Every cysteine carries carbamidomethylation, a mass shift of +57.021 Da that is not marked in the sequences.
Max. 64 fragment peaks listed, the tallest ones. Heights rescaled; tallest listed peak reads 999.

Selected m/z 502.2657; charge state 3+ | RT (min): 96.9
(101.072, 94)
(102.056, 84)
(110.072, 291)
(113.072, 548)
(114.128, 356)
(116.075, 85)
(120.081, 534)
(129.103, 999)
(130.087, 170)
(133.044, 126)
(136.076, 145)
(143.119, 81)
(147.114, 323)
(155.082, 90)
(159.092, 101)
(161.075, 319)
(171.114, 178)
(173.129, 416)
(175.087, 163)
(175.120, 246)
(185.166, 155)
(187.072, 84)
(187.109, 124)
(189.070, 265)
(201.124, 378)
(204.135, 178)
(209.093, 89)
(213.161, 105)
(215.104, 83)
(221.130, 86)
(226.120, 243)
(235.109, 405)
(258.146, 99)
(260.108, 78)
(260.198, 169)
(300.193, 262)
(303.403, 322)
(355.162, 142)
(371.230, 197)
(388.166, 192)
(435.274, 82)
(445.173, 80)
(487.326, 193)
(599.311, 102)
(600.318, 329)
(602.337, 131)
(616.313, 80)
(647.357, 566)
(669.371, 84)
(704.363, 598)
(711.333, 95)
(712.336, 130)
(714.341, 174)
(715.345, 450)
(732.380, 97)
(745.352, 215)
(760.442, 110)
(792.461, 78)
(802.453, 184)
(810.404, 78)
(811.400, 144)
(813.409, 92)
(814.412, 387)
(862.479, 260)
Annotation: y1-H2O at 129.103; y5 at 647.357; immonium F at 120.081; a2 at 235.109; y1 at 147.114; b6 at 745.352; y3-NH3 at 371.230; y4 at 487.326; int CVQ at 388.166; y1-NH3 at 130.087; y2 at 260.198; int PQE at 355.162; immonium C(cam) at 133.044; y6 at 760.442; immonium Q at 101.072; immonium E at 102.056; b5 at 616.313
Proposed peptide: DFKPQEICVQLK, probability 99%
Modifications: only the fixed ones
Molecular formula: C67H109N17O20S
Calculated mass: 1503.7756 Da
Precursor error: -0.2 ppm
Source protein: BcDNA.GH08312 (Sap-r, Q9Y125)
Precursor neutral mass: 1503.775 Da
Cleavage: one end was not made by the enzyme
Order taken from the database: D1-Q5, V9-Q10

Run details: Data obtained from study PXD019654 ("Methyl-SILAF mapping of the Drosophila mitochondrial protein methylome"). Organism of origin: Drosophila melanogaster. Digestion: trypsin. Precursors were fragmented using HCD.